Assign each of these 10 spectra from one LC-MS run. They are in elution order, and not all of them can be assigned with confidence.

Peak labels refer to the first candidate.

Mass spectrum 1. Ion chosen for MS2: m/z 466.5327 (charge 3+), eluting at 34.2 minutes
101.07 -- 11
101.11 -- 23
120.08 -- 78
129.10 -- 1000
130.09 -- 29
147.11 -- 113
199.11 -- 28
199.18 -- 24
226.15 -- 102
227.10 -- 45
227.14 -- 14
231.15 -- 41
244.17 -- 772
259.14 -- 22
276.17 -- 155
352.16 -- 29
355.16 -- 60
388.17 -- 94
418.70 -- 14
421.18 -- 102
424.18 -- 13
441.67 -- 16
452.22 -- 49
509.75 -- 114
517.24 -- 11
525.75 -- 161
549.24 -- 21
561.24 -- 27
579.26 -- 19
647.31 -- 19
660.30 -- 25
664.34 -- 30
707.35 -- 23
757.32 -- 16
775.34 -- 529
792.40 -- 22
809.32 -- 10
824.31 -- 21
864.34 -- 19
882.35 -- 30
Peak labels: no assignments
Best match: no peptide assigned

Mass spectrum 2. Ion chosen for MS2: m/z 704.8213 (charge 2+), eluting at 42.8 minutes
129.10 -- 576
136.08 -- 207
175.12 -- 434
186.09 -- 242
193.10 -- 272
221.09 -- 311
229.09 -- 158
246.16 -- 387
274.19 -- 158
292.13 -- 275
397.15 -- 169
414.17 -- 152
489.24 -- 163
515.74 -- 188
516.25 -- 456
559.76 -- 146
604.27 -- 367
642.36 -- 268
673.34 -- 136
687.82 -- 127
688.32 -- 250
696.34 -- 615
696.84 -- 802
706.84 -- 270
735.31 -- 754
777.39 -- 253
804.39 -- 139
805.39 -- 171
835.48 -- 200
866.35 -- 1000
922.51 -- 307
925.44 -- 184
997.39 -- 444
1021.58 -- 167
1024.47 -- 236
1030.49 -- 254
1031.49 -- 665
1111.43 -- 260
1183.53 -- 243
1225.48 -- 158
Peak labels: y1 +R = 175.12, y2 +A = 246.16, y10 = 1030.49, y10^2+ = 515.74, b2 +GY = 221.09, b3 +A = 292.13, a2 = 193.10, imm Y = 136.08
Best match: GYASPEGSAEVN(deam)AR
ID confidence: probable, 85%
Competing matches: another sequence or form, outside chance, 15%
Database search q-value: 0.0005

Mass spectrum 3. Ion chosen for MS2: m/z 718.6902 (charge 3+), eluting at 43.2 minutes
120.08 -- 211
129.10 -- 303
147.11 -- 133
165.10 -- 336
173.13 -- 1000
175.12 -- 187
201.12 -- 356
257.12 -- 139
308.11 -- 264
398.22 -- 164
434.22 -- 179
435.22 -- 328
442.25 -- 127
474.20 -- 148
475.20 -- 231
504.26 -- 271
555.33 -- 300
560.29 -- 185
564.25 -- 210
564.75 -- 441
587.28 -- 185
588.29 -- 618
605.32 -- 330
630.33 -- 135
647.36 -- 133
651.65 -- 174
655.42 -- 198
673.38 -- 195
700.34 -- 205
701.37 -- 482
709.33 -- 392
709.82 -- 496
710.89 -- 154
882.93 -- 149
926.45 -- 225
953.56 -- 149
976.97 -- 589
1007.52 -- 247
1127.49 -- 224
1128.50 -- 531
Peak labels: y1 +K = 147.11, y6^2+ = 398.22, y8 +PD = 1007.52, y8^2+ = 504.26, y14^2+ = 882.93, y15^2+ +S = 926.45, y16^2+ +T = 976.97, y16^3+ = 651.65, b2 +SL = 201.12, y1-18 = 129.10, a2 = 173.13
Best match: SLTSGQWKEEPDYKQQTK picked at isotope +1
ID confidence: probable, 90%
Competing matches: none
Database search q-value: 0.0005

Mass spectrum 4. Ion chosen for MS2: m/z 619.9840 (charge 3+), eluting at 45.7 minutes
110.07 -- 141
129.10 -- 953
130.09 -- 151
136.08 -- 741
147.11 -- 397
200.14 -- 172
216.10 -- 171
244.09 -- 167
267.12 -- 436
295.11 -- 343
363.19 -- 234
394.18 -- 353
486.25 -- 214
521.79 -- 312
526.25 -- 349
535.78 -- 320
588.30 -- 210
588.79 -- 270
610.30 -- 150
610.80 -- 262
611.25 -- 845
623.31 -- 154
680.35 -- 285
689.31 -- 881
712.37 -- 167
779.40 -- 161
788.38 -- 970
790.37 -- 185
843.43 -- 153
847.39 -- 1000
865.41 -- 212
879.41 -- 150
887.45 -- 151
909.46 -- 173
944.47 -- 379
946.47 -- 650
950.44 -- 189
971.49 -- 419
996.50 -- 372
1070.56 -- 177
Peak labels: y1 +K = 147.11, y3 +TD = 363.19, y4 +Y = 526.25, y5 +Y = 689.31, y6 +V = 788.38, y7 +V = 887.45, y8 +G = 944.47, b8 = 843.43, b10 +AG = 971.49, b10^2+ = 486.25, b11 +V = 1070.56, b11^2+ = 535.78, y1-18 = 129.10, y1-17 = 130.09, imm Y = 136.08
Best match: YKKPTD(-h2o)GAAGVVYYTDK
ID confidence: uncertain, 50%
Competing matches: YKKPT(-h2o)DGAAGVVYYTDK, outside chance, 35%; another sequence or form, outside chance, 15%

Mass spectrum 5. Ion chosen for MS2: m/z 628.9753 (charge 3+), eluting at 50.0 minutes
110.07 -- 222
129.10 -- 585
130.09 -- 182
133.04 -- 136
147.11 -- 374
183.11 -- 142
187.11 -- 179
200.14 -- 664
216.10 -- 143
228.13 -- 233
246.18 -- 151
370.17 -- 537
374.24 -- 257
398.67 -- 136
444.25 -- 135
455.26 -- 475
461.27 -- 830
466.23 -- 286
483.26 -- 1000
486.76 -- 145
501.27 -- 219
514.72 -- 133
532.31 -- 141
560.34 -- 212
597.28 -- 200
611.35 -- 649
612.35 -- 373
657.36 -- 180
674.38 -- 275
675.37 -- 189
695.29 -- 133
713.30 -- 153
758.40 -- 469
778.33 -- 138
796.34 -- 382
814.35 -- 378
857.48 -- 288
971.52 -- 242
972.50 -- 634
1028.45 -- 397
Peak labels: y1 +K = 147.11, y2 +V = 246.18, y3 +Q = 374.24, y4 +S = 461.27, y5 +V = 560.34, y6 +N(-nh3) = 657.36, y7 +T = 758.40, y8 +V = 857.48, y9 +D = 972.50, y9^2+ = 486.76, b2 +NL = 228.13, b6 = 713.30, b7 +T = 814.35, b9 +VD = 1028.45, b9^2+ = 514.72, y1-18 = 129.10, y1-17 = 130.09, y4-17 = 444.25, b6-18 = 695.29, b7-18 = 796.34, b7-18^2+ = 398.67, a2 = 200.14, internal VS = 187.11, internal SQ = 216.10, imm H = 110.07, imm C(cam) = 133.04
Best match: NLC(cam)HSTTVDVTN(-nh3)VSQVK
ID confidence: favoured, 70%
Competing matches: another sequence or form, outside chance, 30%

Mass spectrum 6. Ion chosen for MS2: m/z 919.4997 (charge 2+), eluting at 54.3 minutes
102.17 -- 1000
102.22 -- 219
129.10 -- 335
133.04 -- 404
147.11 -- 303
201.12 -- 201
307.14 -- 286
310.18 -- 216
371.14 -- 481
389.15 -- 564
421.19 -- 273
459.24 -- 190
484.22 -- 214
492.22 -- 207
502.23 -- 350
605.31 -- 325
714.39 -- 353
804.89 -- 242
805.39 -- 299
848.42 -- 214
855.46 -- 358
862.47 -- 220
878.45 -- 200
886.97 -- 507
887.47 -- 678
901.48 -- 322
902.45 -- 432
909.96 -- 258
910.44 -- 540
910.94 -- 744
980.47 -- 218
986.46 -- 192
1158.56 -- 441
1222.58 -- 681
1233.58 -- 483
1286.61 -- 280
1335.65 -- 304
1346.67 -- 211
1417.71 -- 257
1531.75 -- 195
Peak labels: y1 +K = 147.11, y2 +Y = 310.18, y7 = 862.47, y1-18 = 129.10
Best match: M(ox)TKEDIIKPENLVYK picked at isotope +1
ID confidence: outside chance, 35%
Competing matches: LSFFLNLTFSEKTYK, outside chance, 10%; another sequence or form, uncertain, 55%

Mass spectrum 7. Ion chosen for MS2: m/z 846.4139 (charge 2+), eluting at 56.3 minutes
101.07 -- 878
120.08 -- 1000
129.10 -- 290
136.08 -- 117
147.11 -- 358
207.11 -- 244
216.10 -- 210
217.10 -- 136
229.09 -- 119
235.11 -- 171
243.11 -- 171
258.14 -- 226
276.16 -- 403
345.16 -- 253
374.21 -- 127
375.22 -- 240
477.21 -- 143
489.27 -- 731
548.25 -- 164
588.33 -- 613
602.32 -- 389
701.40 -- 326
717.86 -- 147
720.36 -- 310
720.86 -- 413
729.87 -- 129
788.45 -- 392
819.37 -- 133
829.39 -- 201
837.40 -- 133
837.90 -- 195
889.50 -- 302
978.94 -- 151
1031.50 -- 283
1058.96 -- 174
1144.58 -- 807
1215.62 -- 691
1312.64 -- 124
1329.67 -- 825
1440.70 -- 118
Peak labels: y1 +K = 147.11, y2 +E = 276.16, y3 +V = 375.22, y4 +N = 489.27, y5 +V = 588.33, y7 +SI = 788.45, y8 +T = 889.50, y11 +D(-h2o)GT = 1144.58, y12 +A = 1215.62, y13 +N = 1329.67, b2 +FS = 235.11, b4 +QN = 477.21, b5 +A = 548.25, y1-18 = 129.10, y2-18 = 258.14, y13-17 = 1312.64, y14-17 = 1440.70, y14-18^2+ = 720.36, b2-18 = 217.10, b3-18 = 345.16, a2 = 207.11, p-18^2+ = 837.40, p-17^2+ = 837.90, internal SQ = 216.10, internal QN = 243.11, imm Q = 101.07, imm F = 120.08, y14-18^2+ isotope = 720.86
Best match: FSQNAD(-h2o)GTTSIVNVEK
ID confidence: uncertain, 50%
Competing matches: FSQNADGT(-h2o)TSIVNVEK, outside chance, 35%; another sequence or form, outside chance, 15%

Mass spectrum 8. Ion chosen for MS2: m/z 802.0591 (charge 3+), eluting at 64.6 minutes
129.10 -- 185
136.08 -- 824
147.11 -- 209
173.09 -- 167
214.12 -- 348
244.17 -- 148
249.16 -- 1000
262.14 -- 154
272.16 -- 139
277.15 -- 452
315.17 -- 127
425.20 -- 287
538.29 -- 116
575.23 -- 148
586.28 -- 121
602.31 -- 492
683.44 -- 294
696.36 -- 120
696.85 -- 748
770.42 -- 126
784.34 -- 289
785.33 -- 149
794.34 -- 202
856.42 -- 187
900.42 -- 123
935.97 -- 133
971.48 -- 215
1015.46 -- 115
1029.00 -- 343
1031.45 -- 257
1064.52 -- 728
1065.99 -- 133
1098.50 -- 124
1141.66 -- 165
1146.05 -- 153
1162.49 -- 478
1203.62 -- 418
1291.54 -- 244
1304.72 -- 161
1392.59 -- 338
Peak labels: y1 +K = 147.11, y2 +P = 244.17, y6 = 683.44, y11 = 1141.66, y12 +Y = 1304.72, y18^2+ = 935.97, y19^2+ +A = 971.48, y20^2+ +D = 1029.00, y21^2+ +A = 1064.52, y22^2+ +Y = 1146.05, b2 +IY = 277.15, y1-18 = 129.10, a2 = 249.16, internal NV = 214.12, imm Y = 136.08
Best match: IYADAN(-nh3)GDPAEYSASNVPLKTPK
ID confidence: outside chance, 35%
Competing matches: another sequence or form, favoured, 65%

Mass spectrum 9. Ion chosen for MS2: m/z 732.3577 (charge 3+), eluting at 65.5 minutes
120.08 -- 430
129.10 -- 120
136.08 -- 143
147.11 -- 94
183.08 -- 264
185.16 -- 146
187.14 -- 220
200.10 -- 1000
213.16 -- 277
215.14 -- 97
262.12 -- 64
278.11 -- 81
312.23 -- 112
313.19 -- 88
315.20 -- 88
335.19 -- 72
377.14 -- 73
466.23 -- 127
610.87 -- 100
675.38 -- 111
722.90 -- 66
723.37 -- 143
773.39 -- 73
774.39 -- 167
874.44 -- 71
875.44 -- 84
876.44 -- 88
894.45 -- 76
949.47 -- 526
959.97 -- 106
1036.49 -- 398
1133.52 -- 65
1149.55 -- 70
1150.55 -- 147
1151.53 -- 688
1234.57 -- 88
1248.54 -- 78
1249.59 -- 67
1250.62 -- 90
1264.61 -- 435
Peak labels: no assignments
Best match: no confident match

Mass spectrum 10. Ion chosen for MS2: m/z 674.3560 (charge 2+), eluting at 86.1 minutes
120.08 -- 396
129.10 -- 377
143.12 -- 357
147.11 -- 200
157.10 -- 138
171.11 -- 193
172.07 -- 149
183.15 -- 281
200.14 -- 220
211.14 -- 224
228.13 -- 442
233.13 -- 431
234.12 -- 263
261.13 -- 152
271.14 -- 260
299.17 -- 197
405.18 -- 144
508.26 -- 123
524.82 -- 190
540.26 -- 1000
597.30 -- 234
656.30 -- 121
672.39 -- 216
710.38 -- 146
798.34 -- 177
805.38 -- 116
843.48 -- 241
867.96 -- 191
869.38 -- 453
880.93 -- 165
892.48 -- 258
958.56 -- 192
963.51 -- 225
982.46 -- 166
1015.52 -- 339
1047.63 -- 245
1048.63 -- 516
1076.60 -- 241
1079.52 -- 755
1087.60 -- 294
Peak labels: no assignments
Best match: no reliable match

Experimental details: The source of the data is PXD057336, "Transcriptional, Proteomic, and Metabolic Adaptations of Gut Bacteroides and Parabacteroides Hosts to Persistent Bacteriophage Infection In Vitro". Enzyme used for proteolysis: trypsin. Setup: Orbitrap Exploris 480, HCD.